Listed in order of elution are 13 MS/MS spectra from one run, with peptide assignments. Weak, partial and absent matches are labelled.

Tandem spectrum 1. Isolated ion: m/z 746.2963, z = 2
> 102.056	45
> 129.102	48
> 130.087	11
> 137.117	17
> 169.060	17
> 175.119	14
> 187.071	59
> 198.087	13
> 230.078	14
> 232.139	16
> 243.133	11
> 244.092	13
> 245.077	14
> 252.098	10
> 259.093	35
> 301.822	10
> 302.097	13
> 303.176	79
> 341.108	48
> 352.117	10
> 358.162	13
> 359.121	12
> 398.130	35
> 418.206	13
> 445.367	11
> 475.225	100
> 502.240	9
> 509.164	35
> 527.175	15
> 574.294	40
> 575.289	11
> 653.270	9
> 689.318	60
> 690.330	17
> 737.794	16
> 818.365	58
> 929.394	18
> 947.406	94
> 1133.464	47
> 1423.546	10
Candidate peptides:
- EGGDGEEQ(deam)DVGDAGR (almost certain)
Calculated monoisotopic mass: 1490.5757 Da; Backbone bonds with an ion: 12 of 14; Taxon: Homo sapiens; Stretches of unproven order: E1-G2, G5-E6
Labelled peaks:
- y1, 175.119
- y2, 232.139
- y3, 303.176
- y4, 418.206
- y5, 475.225
- y6, 574.294
- y7, 689.318
- y8, 818.365
- y9, 947.406
- y11, 1133.464
- y13^2+, 653.270
- b2, 187.071
- b3, 244.092
- b4, 359.121
- y9-18, 929.394
- b2-18, 169.060
- b4-18, 341.108
- b5-18, 398.130
- b6-18, 527.175
- a1, 102.056
- precursor-17^2+, 737.794
- int GGD, 230.078
- int Q(deam)D, 245.077
- int EE, 259.093
- int DGE, 302.097

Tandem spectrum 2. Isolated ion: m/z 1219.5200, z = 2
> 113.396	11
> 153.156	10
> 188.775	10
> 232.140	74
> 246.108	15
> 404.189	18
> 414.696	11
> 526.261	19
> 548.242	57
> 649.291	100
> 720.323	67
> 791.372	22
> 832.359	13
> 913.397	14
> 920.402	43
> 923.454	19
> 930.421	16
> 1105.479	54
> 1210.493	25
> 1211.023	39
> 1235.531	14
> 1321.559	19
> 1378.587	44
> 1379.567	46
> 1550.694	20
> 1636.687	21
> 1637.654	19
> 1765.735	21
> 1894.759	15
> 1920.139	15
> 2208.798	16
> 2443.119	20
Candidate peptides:
- TSGLGQEQ(deam)EEGSEGQEAATGSGDGR (about even)
- TSGLGQEQEEGSEGQEAATGSGDGR isolated at M+1 (about even)
The extra dalton could be deamidation or an isotope peak.
Taxon: Homo sapiens
Labelled peaks, taking the likeliest candidate:
- y2, 232.140
- y4, 404.189
- y6, 548.242
- y7, 649.291
- y8, 720.323
- y9, 791.372
- y10, 920.402
- y12, 1105.479
- y14, 1321.559
- y15, 1378.587
- y17, 1636.687
- y18, 1765.735
- y19, 1894.759
- b3, 246.108
- b6-18, 526.261
- b9-18, 913.397
- precursor-18^2+, 1210.493

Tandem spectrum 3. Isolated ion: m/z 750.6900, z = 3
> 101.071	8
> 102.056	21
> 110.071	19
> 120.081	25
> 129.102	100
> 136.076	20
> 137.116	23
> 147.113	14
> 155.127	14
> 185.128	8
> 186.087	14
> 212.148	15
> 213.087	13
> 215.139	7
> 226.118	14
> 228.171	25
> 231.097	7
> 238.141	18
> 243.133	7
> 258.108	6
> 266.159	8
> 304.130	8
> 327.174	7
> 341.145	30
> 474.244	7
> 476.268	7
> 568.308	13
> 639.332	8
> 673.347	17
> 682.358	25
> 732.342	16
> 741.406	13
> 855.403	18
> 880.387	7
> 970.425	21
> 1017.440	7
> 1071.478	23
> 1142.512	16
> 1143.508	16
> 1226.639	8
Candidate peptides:
- VKPQDPQGQEATDSEYSEIK isolated at M+1 (more likely than not)
Labelled peaks:
- y1, 147.113
- y4, 476.268
- y5, 639.332
- y7, 855.403
- y8, 970.425
- y9, 1071.478
- y10, 1142.512
- b2, 228.171
- b5, 568.308
- y1-18, 129.102
- b14-18^2+, 732.342
- int PQD, 341.145
- imm Q, 101.071
- imm E, 102.056
- imm Y, 136.076
- y10 M+1, 1143.508

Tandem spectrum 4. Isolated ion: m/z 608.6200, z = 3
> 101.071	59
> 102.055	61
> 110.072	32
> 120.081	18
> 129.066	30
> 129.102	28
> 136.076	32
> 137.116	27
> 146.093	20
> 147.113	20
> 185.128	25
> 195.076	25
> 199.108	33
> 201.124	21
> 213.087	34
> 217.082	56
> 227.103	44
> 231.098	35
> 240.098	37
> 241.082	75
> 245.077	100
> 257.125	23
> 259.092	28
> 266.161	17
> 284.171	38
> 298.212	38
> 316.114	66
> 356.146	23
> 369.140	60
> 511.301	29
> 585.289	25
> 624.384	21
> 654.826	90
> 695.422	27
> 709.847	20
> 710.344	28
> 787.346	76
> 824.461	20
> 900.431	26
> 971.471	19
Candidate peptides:
- EEQQPEEEEALVQHK isolated at M+1 (highly likely)
Calculated monoisotopic mass: 1821.8381 Da; Backbone bonds with an ion: 8 of 14; Taxon: Homo sapiens; Stretches of unproven order: P5-E8, V12-Q13
Labelled peaks:
- y1, 147.113
- y2, 284.171
- y4, 511.301
- y5, 624.384
- y6, 695.422
- y7, 824.461
- y11^2+, 654.826
- b2, 259.092
- y1-18, 129.102
- y2-18, 266.161
- y12-18^2+, 709.847
- y12-17^2+, 710.344
- b2-18, 241.082
- b3-18, 369.140
- a1, 102.055
- a2, 231.098
- int PEE, 356.146
- imm Q, 101.071
- imm H, 110.072

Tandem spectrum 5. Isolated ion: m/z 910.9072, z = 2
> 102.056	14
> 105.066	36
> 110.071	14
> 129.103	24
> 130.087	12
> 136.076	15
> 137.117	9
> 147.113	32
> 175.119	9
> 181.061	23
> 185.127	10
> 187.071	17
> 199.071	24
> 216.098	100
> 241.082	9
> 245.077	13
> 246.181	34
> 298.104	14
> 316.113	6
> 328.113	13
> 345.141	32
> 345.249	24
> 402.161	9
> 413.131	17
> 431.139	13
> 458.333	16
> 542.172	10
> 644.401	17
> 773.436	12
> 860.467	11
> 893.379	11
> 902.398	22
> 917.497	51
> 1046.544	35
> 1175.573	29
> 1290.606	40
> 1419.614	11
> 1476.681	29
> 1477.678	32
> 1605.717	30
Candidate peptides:
- SQEGEN(deam)EEGSEGELVVK (almost certain)
Calculated monoisotopic mass: 1819.7959 Da; Backbone bonds with an ion: 14 of 16; Taxon: Homo sapiens; Stretches of unproven order: S1-Q2, G12-E13
Labelled peaks:
- y1, 147.113
- y2, 246.181
- y3, 345.249
- y4, 458.333
- y6, 644.401
- y7, 773.436
- y8, 860.467
- y9, 917.497
- y10, 1046.544
- y11, 1175.573
- y12, 1290.606
- y14, 1476.681
- y15, 1605.717
- b2, 216.098
- b3, 345.141
- b4, 402.161
- y1-18, 129.103
- y1-17, 130.087
- b2-17, 199.071
- b3-17, 328.113
- precursor-17^2+, 902.398
- int EG, 187.071
- int EN(deam), 245.077
- int EGE-18, 298.104
- int EGE, 316.113
- int EGEN(deam), 431.139
- imm E, 102.056
- y14 M+1, 1477.678

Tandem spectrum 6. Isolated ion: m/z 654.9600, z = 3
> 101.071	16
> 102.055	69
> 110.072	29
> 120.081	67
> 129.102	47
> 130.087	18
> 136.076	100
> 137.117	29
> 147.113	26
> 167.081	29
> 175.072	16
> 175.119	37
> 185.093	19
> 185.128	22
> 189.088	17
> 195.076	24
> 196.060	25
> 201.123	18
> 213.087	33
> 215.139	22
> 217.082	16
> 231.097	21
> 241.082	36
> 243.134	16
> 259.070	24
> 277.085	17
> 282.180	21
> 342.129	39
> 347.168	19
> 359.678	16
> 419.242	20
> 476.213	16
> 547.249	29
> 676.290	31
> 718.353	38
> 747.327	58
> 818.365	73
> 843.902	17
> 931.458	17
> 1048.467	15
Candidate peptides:
- EEEETAGGQTLAAEAEGDR (highly likely)
Calculated monoisotopic mass: 1961.8450 Da; Backbone bonds with an ion: 8 of 18; Taxon: Homo sapiens; Stretches of unproven order: E1-T10, G17-D18
Labelled peaks:
- y1, 175.119
- y3, 347.168
- y4, 476.213
- y5, 547.249
- y6, 676.290
- y7, 747.327
- y8, 818.365
- y9, 931.458
- b2-18, 241.082
- a1, 102.055
- a2, 231.097
- imm Q, 101.071

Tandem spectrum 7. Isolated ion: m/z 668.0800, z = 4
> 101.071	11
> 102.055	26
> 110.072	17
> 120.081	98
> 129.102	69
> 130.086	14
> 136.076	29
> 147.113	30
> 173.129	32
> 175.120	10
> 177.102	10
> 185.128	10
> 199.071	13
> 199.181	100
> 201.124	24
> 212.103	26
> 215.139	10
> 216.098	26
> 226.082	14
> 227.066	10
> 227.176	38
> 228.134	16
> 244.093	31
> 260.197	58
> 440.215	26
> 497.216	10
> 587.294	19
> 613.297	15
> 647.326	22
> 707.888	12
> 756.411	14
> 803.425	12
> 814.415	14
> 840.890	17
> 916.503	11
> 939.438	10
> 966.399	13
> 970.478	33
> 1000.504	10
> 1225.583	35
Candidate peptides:
- ILNEDGSPNLDFKPEDQPHFDIK isolated at M+1 (highly likely)
Calculated monoisotopic mass: 2667.2817 Da; Backbone bonds with an ion: 6 of 22; Taxon: Homo sapiens; Stretches of unproven order: N3-S7, P8-K13, P14-Q17, P18-D21
Labelled peaks:
- y1, 147.113
- y2, 260.197
- y6, 756.411
- y10, 1225.583
- y10^2+, 613.297
- y16^2+, 970.478
- y16^3+, 647.326
- b2, 227.176
- y1-18, 129.102
- y1-17, 130.086
- a2, 199.181
- int PN, 212.103
- int NE-28, 216.098
- int NE-18, 226.082
- int LN, 228.134
- int NE, 244.093
- int PNLD, 440.215
- int PHFD, 497.216
- imm Q, 101.071
- imm E, 102.055
- imm H, 110.072
- imm F, 120.081

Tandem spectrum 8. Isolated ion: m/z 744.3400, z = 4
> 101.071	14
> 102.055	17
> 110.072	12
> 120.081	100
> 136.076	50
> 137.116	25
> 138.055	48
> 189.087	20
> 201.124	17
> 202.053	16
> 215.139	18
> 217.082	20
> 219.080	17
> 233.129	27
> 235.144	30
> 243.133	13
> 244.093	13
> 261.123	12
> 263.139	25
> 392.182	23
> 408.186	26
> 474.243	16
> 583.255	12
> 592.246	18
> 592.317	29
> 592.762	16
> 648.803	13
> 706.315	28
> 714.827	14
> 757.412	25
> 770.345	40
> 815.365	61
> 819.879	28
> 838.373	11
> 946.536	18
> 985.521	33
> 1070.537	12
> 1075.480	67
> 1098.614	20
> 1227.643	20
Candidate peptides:
- ISHGHTYDASNLDQVLFPYPEDNGQR isolated at M+1 (highly likely)
Calculated monoisotopic mass: 2972.3689 Da; Backbone bonds with an ion: 8 of 25; Taxon: Homo sapiens; Stretches of unproven order: I1-S2, H3-L12, L16-F17, P18-Y19, P20-D22, N23-R26
Labelled peaks:
- y4, 474.243
- y7, 815.365
- y7^2+, 408.186
- y9, 1075.480
- b2, 201.124
- b12^2+, 648.803
- b13^2+, 706.315
- b14^2+, 770.345
- b15^2+, 819.879
- b11-18^2+, 583.255
- int PY-28, 233.129
- int DQ, 244.093
- int PY, 261.123
- imm Q, 101.071
- imm E, 102.055
- imm H, 110.072
- imm F, 120.081
- imm Y, 136.076

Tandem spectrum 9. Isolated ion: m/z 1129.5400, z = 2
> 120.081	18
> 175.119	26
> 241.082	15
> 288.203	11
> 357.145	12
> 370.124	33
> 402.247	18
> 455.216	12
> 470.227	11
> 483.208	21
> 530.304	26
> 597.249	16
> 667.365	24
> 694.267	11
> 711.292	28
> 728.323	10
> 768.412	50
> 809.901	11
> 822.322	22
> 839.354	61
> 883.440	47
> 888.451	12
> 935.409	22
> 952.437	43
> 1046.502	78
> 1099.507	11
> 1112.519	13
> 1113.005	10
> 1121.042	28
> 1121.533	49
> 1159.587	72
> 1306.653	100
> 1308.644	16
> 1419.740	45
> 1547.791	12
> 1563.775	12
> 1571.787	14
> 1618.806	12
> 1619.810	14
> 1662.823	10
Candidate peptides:
- (pyro)-QEELNNQLFLYDTHQNLR (almost certain)
Calculated monoisotopic mass: 2257.0764 Da; Backbone bonds with an ion: 16 of 17; Taxon: Homo sapiens; Stretches of unproven order: Q1-E2
Labelled peaks:
- y1, 175.119
- y2, 288.203
- y3, 402.247
- y4, 530.304
- y5, 667.365
- y6, 768.412
- y7, 883.440
- y8, 1046.502
- y9, 1159.587
- y10, 1306.653
- y11, 1419.740
- y12, 1547.791
- y14^2+, 888.451
- b2, 241.082
- b3, 370.124
- b4, 483.208
- b5, 597.249
- b6, 711.292
- b7, 839.354
- b8, 952.437
- b9, 1099.507
- b6-17, 694.267
- b7-17, 822.322
- b8-17, 935.409
- a4, 455.216
- precursor-17^2+, 1121.042
- imm F, 120.081

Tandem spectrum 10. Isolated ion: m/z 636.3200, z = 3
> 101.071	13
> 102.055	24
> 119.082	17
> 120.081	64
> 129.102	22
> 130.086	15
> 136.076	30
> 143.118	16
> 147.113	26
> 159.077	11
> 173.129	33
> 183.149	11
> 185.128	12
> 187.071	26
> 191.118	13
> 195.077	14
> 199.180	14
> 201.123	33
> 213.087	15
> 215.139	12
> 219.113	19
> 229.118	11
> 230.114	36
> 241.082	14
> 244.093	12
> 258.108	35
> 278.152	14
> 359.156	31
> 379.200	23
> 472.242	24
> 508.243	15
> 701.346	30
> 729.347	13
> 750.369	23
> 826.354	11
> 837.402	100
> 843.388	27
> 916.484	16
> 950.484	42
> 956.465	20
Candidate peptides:
- TQEIQENLLSLEETMK isolated at M+1 (highly likely)
Calculated monoisotopic mass: 1904.9401 Da; Backbone bonds with an ion: 12 of 15; Taxon: Homo sapiens; Stretches of unproven order: T1-Q2, Q5-E6, L11-E12
Labelled peaks:
- y1, 147.113
- y2, 278.152
- y3, 379.200
- y4, 508.243
- y6, 750.369
- y7, 837.402
- y8, 950.484
- b2, 230.114
- b3, 359.156
- b4, 472.242
- b6, 729.347
- b7, 843.388
- b8, 956.465
- y1-18, 129.102
- y1-17, 130.086
- b2-17, 213.087
- b7-17, 826.354
- a6, 701.346
- int LS-28, 173.129
- int LS, 201.123
- int EN, 244.093
- int QE, 258.108
- imm Q, 101.071
- imm E, 102.055

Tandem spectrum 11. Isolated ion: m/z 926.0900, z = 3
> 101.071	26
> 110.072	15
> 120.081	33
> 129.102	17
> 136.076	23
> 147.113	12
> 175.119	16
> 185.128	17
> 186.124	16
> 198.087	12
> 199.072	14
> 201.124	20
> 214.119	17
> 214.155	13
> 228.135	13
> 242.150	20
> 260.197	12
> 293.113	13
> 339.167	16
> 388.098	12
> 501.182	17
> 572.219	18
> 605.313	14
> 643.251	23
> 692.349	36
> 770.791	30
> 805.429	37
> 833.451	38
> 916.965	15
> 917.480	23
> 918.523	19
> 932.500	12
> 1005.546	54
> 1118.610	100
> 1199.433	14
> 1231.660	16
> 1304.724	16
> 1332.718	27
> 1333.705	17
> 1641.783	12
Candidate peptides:
- EDDDGDHSSLQSGQSVISLLSSEELK isolated at M+1 (about even)
- EDDDGDHSSLQSGQ(deam)SVISLLSSEELK (less likely)
- EDDDGDHSSLQ(deam)SGQSVISLLSSEELK (less likely)
Taxon: Homo sapiens
Labelled peaks, taking the likeliest candidate:
- y1, 147.113
- y2, 260.197
- y5, 605.313
- y6, 692.349
- y7, 805.429
- y8, 918.523
- y9, 1005.546
- y10, 1118.610
- y12, 1304.724
- b11, 1199.433
- y1-18, 129.102
- b15-18^2+, 770.791
- int SL, 201.124
- int LQ-28, 214.155
- int LQ, 242.150
- imm Q, 101.071
- imm H, 110.072

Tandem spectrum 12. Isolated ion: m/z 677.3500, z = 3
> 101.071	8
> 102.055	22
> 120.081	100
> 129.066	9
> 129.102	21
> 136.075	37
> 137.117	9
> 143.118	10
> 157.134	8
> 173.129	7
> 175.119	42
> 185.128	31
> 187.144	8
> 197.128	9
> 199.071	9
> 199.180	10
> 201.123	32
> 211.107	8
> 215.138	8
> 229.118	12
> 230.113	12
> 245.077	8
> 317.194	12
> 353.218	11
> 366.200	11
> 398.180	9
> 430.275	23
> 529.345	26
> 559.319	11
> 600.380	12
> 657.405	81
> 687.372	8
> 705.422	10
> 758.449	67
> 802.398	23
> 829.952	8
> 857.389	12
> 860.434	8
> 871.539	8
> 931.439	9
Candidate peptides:
- EDPWNSITSGALTGAVLAAR isolated at M+1 (more likely than not)
- EDPWN(deam)SITSGALTGAVLAAR (less likely)
The extra dalton could be deamidation or an isotope peak.
Taxon: Homo sapiens
Labelled peaks, taking the likeliest candidate:
- y1, 175.119
- y3, 317.194
- y4, 430.275
- y5, 529.345
- y6, 600.380
- y7, 657.405
- y8, 758.449
- y9, 871.539
- b2, 245.077
- a1, 102.055
- int TGA, 230.113
- int PWN, 398.180

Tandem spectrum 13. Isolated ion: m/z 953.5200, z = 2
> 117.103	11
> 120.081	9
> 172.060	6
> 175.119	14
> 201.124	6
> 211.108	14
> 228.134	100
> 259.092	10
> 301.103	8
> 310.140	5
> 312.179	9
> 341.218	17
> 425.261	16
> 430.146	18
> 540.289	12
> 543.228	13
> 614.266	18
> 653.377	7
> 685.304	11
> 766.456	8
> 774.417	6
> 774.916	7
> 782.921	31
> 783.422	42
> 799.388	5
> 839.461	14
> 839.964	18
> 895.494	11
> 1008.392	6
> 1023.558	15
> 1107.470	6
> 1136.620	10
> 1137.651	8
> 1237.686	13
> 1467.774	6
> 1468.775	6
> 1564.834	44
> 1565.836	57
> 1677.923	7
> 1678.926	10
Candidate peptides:
- VQLPTETLQELLDLHR isolated at M+1 (highly likely)
Calculated monoisotopic mass: 1904.0367 Da; Backbone bonds with an ion: 12 of 15; Stretches of unproven order: V1-Q2, T5-E6, T7-L8
Labelled peaks:
- y1, 175.119
- y2, 312.179
- y3, 425.261
- y4, 540.289
- y5, 653.377
- y6, 766.456
- y7, 895.494
- y8, 1023.558
- y10, 1237.686
- y12, 1467.774
- y13, 1564.834
- y13^2+, 782.921
- y14, 1677.923
- y14^2+, 839.461
- b2, 228.134
- b3, 341.218
- b2-17, 211.108
- y13^2+ M+1, 783.422
- y14^2+ M+1, 839.964
- y12 M+1, 1468.775
- y13 M+1, 1565.836
- y14 M+1, 1678.926

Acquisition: The biological source of the sample is Homo sapiens. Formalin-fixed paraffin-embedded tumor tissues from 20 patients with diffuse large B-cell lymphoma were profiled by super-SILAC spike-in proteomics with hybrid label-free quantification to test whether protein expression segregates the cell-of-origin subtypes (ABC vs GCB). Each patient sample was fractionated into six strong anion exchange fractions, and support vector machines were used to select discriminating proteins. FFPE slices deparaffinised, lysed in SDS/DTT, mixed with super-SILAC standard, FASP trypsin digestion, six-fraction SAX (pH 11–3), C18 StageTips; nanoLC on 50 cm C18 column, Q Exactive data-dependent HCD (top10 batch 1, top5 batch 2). Sample details: material: formalin-fixed paraffin-embedded tumor tissue; clinical group: diffuse large B-cell lymphoma; mixed: patient tumor and super-SILAC cell line standard; extract: tryptic peptides, strong anion exchange fractionation. The protease used was trypsin. The peptide ions were fragmented by HCD.